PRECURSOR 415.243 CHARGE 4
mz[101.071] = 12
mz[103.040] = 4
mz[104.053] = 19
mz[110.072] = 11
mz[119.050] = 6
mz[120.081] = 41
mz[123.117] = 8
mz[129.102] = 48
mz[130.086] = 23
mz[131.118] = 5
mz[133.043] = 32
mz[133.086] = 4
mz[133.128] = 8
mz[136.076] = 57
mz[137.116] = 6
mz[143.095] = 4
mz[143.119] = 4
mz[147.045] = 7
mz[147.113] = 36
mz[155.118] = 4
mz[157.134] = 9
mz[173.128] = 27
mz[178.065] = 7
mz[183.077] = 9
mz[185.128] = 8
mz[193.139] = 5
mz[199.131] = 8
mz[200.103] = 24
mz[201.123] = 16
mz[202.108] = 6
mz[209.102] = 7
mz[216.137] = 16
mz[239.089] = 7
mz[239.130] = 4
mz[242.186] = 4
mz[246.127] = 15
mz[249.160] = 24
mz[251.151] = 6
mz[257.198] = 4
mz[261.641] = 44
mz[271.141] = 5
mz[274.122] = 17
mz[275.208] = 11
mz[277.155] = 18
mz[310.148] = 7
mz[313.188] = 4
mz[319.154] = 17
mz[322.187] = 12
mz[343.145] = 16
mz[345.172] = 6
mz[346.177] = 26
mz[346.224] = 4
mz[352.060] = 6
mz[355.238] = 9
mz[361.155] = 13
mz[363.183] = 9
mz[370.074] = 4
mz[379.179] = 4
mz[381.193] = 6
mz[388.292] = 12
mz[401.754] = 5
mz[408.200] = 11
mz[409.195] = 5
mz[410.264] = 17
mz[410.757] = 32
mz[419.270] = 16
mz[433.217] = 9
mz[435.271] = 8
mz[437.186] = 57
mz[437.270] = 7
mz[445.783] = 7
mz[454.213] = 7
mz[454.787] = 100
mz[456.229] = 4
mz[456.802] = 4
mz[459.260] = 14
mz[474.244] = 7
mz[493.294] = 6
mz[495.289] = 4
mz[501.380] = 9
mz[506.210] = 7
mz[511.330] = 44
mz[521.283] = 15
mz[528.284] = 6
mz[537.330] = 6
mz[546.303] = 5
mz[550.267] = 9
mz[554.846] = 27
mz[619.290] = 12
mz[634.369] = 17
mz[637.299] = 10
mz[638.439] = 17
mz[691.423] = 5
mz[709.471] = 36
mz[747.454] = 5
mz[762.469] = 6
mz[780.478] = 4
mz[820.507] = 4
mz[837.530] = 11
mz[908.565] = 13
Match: YLC(cam)ISLAQAHILKK - 99%
Modified residues: carbamidomethylation on C3 | Elemental formula: C76H128N20O19S | Calculated mass: 1656.9385 Da | Cleavages seen: 12 of 13 | From protein: eEF1A lysine and N-terminal methyltransferase (METTL13, Q8N6R0) | Taxon: Homo sapiens | Observed mass: 1656.943 Da | Residues whose order the peaks leave open: Y1-L2
Annotation:
147.113 → y1
275.208 → y2
388.292 → y3
501.380 → y4
638.439 → y5
709.471 → y6
355.238 → y6++
837.530 → y7
419.270 → y7++
908.565 → y8
454.787 → y8++
511.330 → y9++
554.846 → y10++
277.155 → b2
437.186 → b3
550.267 → b4
637.299 → b5
129.102 → y1-H2O
130.086 → y1-NH3
257.198 → y2-H2O
820.507 → y7-NH3
410.757 → y7-NH3++
619.290 → b5-H2O
249.160 → a2
409.195 → a3
157.134 → int(LA-CO)
173.128 → int(IS-CO)
185.128 → int(LA)
200.103 → int(AQ)
201.123 → int(IS)
209.102 → int(AH)
242.186 → int(LK)
246.127 → int(LC(cam)-CO)
251.151 → int(HI)
271.141 → int(AQA)
274.122 → int(LC(cam))
313.188 → int(LAQ)
322.187 → int(AHI)
343.145 → int(C(cam)IS-H2O)
361.155 → int(C(cam)IS)
408.200 → int(AQAH)
435.271 → int(AHIL)
101.071 → imm. Q
110.072 → imm. H
133.043 → imm. C(cam)
136.076 → imm. Y

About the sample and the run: The biological source of the sample is Homo sapiens. Digestion: trypsin. Fragmentation technique: HCD.